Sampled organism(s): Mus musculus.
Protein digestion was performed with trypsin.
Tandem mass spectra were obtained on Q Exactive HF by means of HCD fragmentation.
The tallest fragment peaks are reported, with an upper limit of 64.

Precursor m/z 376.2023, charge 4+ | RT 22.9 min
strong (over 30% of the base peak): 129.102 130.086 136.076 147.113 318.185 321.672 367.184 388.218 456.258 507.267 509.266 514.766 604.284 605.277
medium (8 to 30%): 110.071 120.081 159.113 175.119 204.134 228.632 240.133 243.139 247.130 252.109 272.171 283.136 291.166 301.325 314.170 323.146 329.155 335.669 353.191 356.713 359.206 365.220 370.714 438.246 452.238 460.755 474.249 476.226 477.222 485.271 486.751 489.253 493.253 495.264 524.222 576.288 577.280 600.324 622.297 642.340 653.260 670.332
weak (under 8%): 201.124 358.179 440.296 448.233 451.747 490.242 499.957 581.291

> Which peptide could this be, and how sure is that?
  RDARQIYNPPSGK (prob. 0.99)

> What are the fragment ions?
129.102 [y_1-18], 136.076 [Y immonium], 147.113 [y_1], 509.266 [b_8^2], 130.086 [y_1-17], 388.218 [y_4], 370.714 [b_6^2], 314.170 [b_5^2], 452.238 [b_7^2], 485.271 [y_5], 243.139 [y_5^2], 204.134 [y_2], 493.253 [y_9-18^2], 291.166 [y_3]
Likely interfering peptide: NHAPGATDAFK, 3+, precursor 376.85. Ions: 252.109 [b_2], 323.146 [b_3], 365.220 [y_3], 477.222 [b_5], 581.291 [y_5]